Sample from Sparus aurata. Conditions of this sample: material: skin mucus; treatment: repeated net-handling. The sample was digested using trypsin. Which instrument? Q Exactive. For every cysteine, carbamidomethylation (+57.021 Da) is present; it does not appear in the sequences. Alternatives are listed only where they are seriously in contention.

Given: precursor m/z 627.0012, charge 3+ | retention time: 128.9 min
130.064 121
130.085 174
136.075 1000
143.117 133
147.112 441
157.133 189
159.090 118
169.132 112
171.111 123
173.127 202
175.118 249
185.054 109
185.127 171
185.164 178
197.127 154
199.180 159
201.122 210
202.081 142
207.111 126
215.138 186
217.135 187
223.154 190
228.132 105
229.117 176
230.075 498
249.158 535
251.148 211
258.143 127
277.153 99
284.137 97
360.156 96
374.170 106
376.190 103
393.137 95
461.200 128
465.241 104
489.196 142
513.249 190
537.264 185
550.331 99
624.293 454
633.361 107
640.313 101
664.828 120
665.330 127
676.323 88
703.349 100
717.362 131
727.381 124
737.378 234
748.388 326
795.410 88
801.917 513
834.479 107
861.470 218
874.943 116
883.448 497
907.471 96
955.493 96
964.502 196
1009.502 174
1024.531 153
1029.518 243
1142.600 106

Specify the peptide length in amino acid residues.
It has 17 residues.

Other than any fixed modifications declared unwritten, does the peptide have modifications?
No, none to report.

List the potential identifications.
1. IYARPWQGGLLSGGFEK, almost certain

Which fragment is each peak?
y1 +K 147.112, y5 537.264, y6 +S 624.293, y7 +L 737.378, y10 +GGL 964.502, y15++ 801.917, y16++ +Y 883.448, b2 +IY 277.153, b9 1029.518, b10 +L 1142.600, y1-NH3 130.085, y2-H2O 258.143, y16-NH3++ 874.943, a2 249.158, GL-CO internal 143.117, GL internal 171.111, LS-CO internal 173.127, LS internal 201.122, SGG internal 202.081, GGL internal 228.132, PW internal 284.137, imm Y 136.075, imm W 159.090

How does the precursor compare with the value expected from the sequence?
Calc. m/z 627.0002, error +1.6 ppm.

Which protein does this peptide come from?
Pyruvate dehydrogenase phosphatase regulatory subunit, mitochondrial (PDPR, A0A671Y7L7), residues 310 to 326.

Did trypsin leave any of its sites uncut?
There are none.